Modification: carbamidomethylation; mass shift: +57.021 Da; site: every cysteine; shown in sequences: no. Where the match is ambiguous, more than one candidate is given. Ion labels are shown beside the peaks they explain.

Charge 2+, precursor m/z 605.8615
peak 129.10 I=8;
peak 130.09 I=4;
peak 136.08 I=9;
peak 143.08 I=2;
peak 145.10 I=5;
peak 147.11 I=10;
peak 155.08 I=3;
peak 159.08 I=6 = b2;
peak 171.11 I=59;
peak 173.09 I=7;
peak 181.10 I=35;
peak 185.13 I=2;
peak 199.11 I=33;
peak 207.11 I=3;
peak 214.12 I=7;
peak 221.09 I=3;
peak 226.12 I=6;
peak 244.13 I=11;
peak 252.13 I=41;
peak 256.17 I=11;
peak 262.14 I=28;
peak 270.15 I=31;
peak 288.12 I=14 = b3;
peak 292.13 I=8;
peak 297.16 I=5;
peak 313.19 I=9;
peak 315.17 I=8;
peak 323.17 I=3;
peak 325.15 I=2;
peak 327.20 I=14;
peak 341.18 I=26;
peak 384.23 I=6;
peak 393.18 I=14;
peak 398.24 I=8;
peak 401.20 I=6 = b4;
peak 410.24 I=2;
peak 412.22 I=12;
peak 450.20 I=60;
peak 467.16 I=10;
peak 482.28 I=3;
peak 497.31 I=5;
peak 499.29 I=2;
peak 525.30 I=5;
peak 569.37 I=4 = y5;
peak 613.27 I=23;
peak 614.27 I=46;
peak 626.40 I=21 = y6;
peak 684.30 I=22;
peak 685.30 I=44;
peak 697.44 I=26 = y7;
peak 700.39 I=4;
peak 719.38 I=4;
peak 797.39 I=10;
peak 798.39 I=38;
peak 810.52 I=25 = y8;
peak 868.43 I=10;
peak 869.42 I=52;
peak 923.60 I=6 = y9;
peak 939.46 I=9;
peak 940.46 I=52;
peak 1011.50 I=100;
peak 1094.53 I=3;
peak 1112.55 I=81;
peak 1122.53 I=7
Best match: SAEIIAGPALIR [90%]
Modifications: none; Chemical formula: C54H95N15O16; Explained intensity: 9%; Bond coverage: 6 of 11; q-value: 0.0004; Precursor neutral mass: 1209.708 Da; Residues the ladder does not order: S1-A2, P8-R12

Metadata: The study's record names Spodoptera frugiperda and Trichoplusia ni. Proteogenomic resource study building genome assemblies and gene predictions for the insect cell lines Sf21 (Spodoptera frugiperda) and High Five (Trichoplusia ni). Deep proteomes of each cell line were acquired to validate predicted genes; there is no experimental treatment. Recorded for this sample: strain: High Five; material: cells; extract: tryptic peptides, high pH reversed-phase prefractionated; method: MaxQuant Andromeda peak list, HCD FTMS. Enzyme: trypsin. Fragment peaks have been charge-reduced to 1+ wherever their charge could be determined.